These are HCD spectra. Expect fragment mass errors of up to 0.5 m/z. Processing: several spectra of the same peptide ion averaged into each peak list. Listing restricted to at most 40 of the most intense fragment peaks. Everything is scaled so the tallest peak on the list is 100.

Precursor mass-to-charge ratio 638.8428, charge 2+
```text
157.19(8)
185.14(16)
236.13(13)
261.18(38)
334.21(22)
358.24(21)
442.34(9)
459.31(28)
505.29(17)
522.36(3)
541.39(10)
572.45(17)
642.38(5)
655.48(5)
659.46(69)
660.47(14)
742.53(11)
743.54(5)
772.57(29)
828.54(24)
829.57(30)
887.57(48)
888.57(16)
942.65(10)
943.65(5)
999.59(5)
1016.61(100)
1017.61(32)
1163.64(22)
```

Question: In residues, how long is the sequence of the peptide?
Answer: Residue count: 11.

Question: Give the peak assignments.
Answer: 358.24: y3+ | 459.31: y4+ | 572.45: y5+ | 659.46: y6+ | 772.57: y7+ | 887.57: y8+ | 1016.61: y9+ | 1163.64: y10+ | 261.18: b2+ | 505.29: b4+ | 442.34: y4-NH3+ | 642.38: y6-NH3+ | 999.59: y9-NH3+ | 660.47: y6+ iso1 | 888.57: y8+ iso1 | 1017.61: y9+ iso1

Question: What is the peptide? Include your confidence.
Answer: IFEDISITNPK
Estimated confidence: near certain, 99%
Also possible: none close